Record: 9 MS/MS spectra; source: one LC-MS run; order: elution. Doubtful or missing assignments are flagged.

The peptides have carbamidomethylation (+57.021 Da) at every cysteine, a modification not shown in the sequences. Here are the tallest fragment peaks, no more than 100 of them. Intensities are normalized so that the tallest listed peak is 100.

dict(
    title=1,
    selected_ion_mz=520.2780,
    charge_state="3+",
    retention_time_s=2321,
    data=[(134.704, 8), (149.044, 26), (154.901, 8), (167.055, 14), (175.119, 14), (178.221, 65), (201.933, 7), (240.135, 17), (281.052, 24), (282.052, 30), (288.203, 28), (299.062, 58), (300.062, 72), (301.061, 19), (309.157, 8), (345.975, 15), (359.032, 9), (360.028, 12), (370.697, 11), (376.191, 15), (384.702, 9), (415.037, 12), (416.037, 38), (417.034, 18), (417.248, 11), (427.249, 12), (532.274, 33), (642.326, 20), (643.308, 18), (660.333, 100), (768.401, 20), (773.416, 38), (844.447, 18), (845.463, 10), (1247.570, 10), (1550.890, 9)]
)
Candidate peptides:
1) EKSQK[GG]AIQDEIR	90%
2) EK[GG]SQKAIQDEIR	5%
Fragment assignments for the first candidate: 175.12 -> y1+ | 240.14 -> b2-H2O+ | 288.20 -> y2+ | 384.70 -> b6-H2O++ | 417.25 -> y3+ | 532.27 -> y4+ | 642.33 -> y5-H2O+ | 643.31 -> y5-NH3+ | 660.33 -> y5+ | 768.40 -> b6-H2O+ | 773.42 -> y6+ | 844.45 -> y7+

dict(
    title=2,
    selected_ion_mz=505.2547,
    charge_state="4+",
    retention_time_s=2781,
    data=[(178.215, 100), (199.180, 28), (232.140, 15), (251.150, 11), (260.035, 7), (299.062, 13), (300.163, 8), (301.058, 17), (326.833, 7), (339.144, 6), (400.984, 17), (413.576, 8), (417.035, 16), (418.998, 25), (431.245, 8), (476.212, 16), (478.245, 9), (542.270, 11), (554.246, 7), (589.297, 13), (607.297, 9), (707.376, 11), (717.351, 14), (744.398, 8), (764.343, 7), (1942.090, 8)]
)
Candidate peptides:
1) HLYQIEKPCK[GG]EAMTR	70%
2) HLYQIEK[GG]PCKEAMTR	20%
Fragment assignments for the first candidate: 251.15 -> b2+ | 478.25 -> y4+ | 542.27 -> b4+ | 607.30 -> y5+

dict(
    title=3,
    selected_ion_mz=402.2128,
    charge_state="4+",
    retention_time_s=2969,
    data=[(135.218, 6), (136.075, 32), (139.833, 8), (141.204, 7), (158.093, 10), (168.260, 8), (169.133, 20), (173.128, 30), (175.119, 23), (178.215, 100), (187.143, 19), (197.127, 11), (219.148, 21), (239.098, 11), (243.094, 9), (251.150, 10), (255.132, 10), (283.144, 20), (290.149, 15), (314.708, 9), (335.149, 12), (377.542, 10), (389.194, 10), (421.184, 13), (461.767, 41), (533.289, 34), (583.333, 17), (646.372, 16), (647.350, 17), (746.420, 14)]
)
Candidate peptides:
1) IKPVLMM[Oxidation]NK[GG]MDR	40%
2) IKPVLM[Oxidation]MNK[GG]MDR	40%
3) IK[GG]PVLM[Oxidation]MNKMDR	5%
Fragment assignments for the first candidate: 158.09 -> y1-NH3+ | 175.12 -> y1+ | 290.15 -> y2+ | 389.19 -> y5++ | 421.18 -> y3+

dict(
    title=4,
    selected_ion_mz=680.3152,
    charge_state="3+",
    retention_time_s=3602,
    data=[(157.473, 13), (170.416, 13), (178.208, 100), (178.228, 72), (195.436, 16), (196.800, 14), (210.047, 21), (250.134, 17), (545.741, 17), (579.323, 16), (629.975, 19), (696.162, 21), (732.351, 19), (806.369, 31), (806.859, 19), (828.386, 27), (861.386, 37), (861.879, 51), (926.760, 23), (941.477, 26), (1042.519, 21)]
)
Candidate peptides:
1) GK[GG]QMEDGHTLFDYEVR	90%
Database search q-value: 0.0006
Fragment assignments: 806.37 -> y13++ | 828.39 -> y6+ | 861.39 -> y14-H2O++ | 861.88 -> y14-NH3++ | 941.48 -> y7+ | 1042.52 -> y8+

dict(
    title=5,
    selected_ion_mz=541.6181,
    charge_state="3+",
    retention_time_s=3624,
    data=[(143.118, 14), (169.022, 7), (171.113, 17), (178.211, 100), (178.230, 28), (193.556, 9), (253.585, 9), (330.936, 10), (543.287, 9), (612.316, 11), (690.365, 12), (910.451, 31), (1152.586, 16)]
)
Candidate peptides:
1) VASAAAK[GG]SALEEFSK	90%
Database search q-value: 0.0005
Fragment assignments: 143.12 -> a2+ | 171.11 -> b2+ | 612.32 -> y10++ | 910.45 -> y8+ | 1152.59 -> y9+

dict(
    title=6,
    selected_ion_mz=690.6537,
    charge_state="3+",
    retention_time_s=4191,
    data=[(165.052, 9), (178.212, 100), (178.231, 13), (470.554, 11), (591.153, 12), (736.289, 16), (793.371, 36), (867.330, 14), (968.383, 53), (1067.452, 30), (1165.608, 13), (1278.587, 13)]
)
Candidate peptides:
1) K[GG]AMGYQPLVTMDDAMER	90%
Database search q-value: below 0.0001
Fragment assignments: 736.29 -> y6+ | 793.37 -> b6+ | 867.33 -> y7+ | 968.38 -> y8+ | 1067.45 -> y9+

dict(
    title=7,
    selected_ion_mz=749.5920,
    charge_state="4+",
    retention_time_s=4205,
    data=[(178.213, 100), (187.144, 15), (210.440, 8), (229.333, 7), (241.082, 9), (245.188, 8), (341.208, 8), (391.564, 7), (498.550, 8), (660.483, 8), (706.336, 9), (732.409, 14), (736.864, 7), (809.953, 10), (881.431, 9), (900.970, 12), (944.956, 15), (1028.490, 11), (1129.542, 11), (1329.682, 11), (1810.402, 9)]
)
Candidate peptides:
1) EEEEAFASSQSSQGAQSLTFSK[GG]FEEK	55%
Fragment assignments: 241.08 -> b2-H2O+ | 881.43 -> y6+ | 1028.49 -> y7+ | 1129.54 -> y8+ | 1329.68 -> y10+

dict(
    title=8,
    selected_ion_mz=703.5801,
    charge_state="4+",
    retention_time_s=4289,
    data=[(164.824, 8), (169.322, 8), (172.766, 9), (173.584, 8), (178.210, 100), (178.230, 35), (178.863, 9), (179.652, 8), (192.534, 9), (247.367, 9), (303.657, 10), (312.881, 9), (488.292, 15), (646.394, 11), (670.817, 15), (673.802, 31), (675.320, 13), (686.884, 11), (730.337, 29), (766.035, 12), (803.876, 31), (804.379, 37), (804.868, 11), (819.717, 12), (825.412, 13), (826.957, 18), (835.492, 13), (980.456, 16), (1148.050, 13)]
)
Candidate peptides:
1) DKLCGPYEK[GG]FICEQDHQNFLR	35%
2) DK[GG]LCGPYEKFICEQDHQNFLR	25%
Fragment assignments for the first candidate: 673.80 -> y10++ | 730.34 -> y11++ | 803.88 -> y12++ | 804.38 -> b12-H2O++ | 804.87 -> b12-NH3++ | 980.46 -> y14-H2O++ | 1148.05 -> y17++

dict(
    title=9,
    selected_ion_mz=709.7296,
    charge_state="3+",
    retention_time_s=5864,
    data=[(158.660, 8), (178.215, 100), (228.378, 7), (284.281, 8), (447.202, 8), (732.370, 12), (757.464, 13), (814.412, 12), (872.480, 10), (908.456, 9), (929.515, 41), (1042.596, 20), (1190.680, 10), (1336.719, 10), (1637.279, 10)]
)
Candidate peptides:
1) LAGPQLVQMFIGDGAK[GG]LVR	60%
Fragment assignments: 757.46 -> y6+ | 872.48 -> y7+ | 929.52 -> y8+ | 1042.60 -> y9+

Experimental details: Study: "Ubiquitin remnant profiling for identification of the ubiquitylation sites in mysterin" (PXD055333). The sample was obtained from Homo sapiens. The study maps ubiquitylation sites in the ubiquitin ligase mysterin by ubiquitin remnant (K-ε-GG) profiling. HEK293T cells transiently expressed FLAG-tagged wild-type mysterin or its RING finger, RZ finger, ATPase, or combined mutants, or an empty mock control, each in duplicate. The sample: strain: HEK293T; material: cells; extract: K-ε-GG ubiquitin remnant peptide enrichment. Protein cleavage by trypsin. Fragmentation was carried out by HCD, with Orbitrap Fusion Lumos as the instrument.